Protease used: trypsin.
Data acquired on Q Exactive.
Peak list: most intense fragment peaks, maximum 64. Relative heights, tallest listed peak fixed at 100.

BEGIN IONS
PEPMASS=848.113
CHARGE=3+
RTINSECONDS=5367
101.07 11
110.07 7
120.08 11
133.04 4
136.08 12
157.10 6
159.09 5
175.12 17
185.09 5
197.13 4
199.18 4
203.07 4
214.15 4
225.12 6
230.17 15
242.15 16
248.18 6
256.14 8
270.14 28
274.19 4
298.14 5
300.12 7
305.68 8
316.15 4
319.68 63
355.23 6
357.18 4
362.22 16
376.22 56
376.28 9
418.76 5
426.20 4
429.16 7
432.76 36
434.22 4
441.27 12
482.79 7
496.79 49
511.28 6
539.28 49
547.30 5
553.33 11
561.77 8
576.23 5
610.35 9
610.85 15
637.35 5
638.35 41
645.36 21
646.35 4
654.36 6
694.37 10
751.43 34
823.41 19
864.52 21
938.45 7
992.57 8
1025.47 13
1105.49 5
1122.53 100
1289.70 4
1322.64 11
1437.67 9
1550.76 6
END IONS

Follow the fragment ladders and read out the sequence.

Converting the precursor at m/z 848.113 (3+) to neutral mass gives 2541.317 Da.

Beginning at water plus a proton (19.018), read the y ions from the C-terminus:
y1 175.12: +156.10 = R
y2 274.19: +99.07 = V
y3 434.22: +160.03 = C(+57.02)
y4 547.30: +113.08 = L/I
y5 694.37: +147.07 = F
y6 823.41: +129.04 = E
y7 938.45: +115.04 = D
y8 1025.47: +87.02 = S
y9 1122.53: +97.06 = P
y11 1322.64: +200.11 = maybe L/I + S, or T + V; order not shown
y12 1437.67: +115.03 = D
y13 1550.76: +113.09 = L/I
From: last y ion; to: whole peptide (MH+); difference: 991.56 = residues not identified by this step

Beginning at a proton (1.007), read the b ions from the N-terminus:
b(n) 539.28: +538.27 = residues not identified by this step
b(n) 638.35: +99.07 = V
b(n) 751.43: +113.08 = L/I
b(n) 864.52: +113.09 = L/I
b(n) 992.57: +128.05 = Q

Sequence with mass gaps: {538.27}VLLQLD{200.11}PSDEFLC[Carbamidomethyl]VR. I and L are not distinguished.

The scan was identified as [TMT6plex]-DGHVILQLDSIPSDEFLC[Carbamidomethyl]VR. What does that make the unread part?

The gap of 538.27 is [TMT6plex]-DGH, calculated 538.270.
The gap of 200.11 is SI, calculated 200.116.
Its calculated mass is 2541.310 Da, and the precursor gives 2541.317.

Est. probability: 99%
Fragment ions: 101.07 is Imm-Q, 110.07 is Imm-H, 120.08 is Imm-F, 133.04 is Imm-C(cam), 157.10 is PS-CO internal, 175.12 is y1+, 185.09 is PS internal, 203.07 is DS internal, 214.15 is LQ-CO internal, 230.17 is cleaved tag, 242.15 is LQ internal, 270.14 is b3++, 274.19 is y2+, 298.14 is LDS-H2O internal, 300.12 is PSD internal, 316.15 is LDS internal, 319.68 is b4++, 355.23 is ILQ internal, 357.18 is QLD internal, 376.22 is b5++, 429.16 is PSDE internal, 432.76 is b6++, 434.22 is y3+, 496.79 is b7++, 511.28 is a3+, 539.28 is b3+, 547.30 is y4+, 553.33 is b8++, 561.77 is y9++, 576.23 is PSDEF internal, 610.35 is a4+, 610.85 is b9++, 638.35 is b4+, 645.36 is b10-H2O++, 654.36 is b10++, 694.37 is y5+, 751.43 is b5+, 823.41 is y6+, 864.52 is b6+, 938.45 is y7+, 992.57 is b7+, 1025.47 is y8+, 1105.49 is y9-NH3+, 1122.53 is y9+, 1289.70 is b10-H2O+, 1322.64 is y11+, 1437.67 is y12+, 1550.76 is y13+